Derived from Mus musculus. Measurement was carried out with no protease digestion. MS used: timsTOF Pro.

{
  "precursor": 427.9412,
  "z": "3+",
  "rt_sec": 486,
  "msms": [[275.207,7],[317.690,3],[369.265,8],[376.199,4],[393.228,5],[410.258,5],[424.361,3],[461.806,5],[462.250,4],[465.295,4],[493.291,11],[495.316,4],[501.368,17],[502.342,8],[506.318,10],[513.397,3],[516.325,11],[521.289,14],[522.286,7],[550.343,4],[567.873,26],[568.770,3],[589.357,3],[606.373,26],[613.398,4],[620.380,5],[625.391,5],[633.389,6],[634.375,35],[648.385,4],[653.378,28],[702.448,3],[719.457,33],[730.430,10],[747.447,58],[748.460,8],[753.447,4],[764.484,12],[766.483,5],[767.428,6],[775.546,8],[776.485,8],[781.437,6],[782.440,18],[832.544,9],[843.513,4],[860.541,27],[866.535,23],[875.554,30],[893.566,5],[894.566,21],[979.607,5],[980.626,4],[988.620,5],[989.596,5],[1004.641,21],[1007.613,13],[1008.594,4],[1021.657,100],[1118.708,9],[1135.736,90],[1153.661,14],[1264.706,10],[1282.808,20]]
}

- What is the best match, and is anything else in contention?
  - FIVRHQLLKK (confidence 0.99)

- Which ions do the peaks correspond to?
  275.21  y2
461.81  y7^2
501.37  y4
506.32  int. IVRH
516.33  b4
521.29  int. VRHQ
567.87  y9^2
625.39  a5
653.38  b5
753.45  a6
766.48  y6
781.44  b6
979.61  a8
989.60  b8-H2O
1004.64  y8-NH3
1007.61  b8
1021.66  y8

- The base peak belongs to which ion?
  The signal at m/z 1021.657 corresponds to y8, namely the last 8 residues (VRHQLLKK), charge 1+.

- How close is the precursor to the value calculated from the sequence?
  Calculated m/z 427.9433 implies an error of -4.9 ppm.

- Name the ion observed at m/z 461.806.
  The peak at m/z 461.806 belongs to y7^2, i.e. the last 7 residues (RHQLLKK), charge 2+.

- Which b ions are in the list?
  b4, b5, b6 and b8.